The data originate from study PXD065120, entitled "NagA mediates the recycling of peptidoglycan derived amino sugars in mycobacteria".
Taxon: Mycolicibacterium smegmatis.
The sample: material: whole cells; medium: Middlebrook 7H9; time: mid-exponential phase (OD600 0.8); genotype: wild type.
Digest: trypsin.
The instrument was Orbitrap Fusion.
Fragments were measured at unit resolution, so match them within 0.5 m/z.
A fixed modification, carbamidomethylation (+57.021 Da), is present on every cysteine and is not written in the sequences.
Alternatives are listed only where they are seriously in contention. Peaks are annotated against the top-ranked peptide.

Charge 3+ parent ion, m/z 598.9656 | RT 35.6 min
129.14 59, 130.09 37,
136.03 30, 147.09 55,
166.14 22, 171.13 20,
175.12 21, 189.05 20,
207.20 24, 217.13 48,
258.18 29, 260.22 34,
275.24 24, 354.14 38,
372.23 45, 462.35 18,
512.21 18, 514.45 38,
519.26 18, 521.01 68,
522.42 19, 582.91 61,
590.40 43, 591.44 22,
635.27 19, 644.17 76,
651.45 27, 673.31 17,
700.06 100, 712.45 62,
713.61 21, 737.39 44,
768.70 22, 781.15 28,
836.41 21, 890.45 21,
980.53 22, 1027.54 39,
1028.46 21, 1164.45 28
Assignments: 147.09 = y1 +K; 260.22 = y2 +L; 522.42 = y8 2+; 644.17 = y10 2+ +WG; 712.45 = y11 2+ +H; 781.15 = y12 2+ +H; 521.01 = y12 3+; 372.23 = b3 +AYH; 512.21 = b8 2+; 635.27 = b10 2+ +FV; 700.06 = b11 2+ +E; 768.70 = b12 2+ +H; 129.14 = y1-H2O; 217.13 = b2-H2O; 354.14 = b3-H2O; 207.20 = a2; 136.03 = Y immonium
Proposed peptide: AYHHWGDRFVEHLK
Assignment confidence: secure
Molecular formula: C84H115N25O20
Precursor error: -0.0 ppm
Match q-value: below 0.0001
From protein: asparagine synthase (glutamine-hydrolyzing) (MSMEI_2532, I7FBU9)
Position in protein: 107-120
Residues the ladder does not order: A1-Y2, W5-G6, D7-R8, F9-V10